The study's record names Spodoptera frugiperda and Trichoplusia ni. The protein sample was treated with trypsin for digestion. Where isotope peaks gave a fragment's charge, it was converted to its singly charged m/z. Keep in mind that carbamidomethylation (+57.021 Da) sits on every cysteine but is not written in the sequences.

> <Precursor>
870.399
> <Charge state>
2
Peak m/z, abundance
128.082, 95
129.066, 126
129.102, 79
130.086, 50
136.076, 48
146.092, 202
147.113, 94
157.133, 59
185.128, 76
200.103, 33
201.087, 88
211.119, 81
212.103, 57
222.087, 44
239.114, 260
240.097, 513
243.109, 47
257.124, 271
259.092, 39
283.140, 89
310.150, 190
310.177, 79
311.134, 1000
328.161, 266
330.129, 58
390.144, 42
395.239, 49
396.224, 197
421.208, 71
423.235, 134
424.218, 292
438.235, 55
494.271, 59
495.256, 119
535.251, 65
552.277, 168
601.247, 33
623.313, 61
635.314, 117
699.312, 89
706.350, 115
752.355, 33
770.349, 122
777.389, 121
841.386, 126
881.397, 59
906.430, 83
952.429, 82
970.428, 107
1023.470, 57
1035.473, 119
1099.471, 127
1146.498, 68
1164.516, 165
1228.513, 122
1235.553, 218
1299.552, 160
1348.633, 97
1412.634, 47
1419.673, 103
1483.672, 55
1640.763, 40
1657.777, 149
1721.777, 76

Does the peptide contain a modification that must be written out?
Yes. The peptide carries the following: oxidation on M11.

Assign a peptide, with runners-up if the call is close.
QQALAEEEAAM(+15.99)NQYK (0.99)

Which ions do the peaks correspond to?
mz,ion
147.113,y1 +K
310.177,y2 +Y
438.235,y3 +Q
552.277,y4 +N
699.312,y5 +M(+15.99)
770.349,y6 +A
841.386,y7 +A
970.428,y8 +E
1099.471,y9 +E
1228.513,y10 +E
1299.552,y11 +A
1412.634,y12 +L
1483.672,y13 +A
257.124,b2 +QQ
328.161,b3 +A
129.102,y1-18
130.086,y1-17
421.208,y3-17
535.251,y4-17
635.314,y5-64
706.350,y6-64
777.389,y7-64
906.430,y8-64
1035.473,y9-64
1164.516,y10-64
1235.553,y11-64
1348.633,y12-64
1419.673,y13-64
239.114,b2-18
240.097,b2-17
310.150,b3-18
311.134,b3-17
423.235,b4-18
424.218,b4-17
494.271,b5-18
495.256,b5-17
623.313,b6-18
752.355,b7-18
881.397,b8-18
952.429,b9-18
1023.470,b10-18
157.133,int(AL-28)
185.128,int(AL)
200.103,int(QA)
201.087,int(AE)
243.109,int(NQ)
259.092,int(EE)
330.129,int(AEE)
390.144,int(M(+15.99)NQ)
136.076,immonium Y

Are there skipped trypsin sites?
The peptide contains none.

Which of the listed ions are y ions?
y1, y2, y3, y4, y5, y6, y7, y8, y9, y10, y11, y12 and y13.

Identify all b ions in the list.
b2 and b3.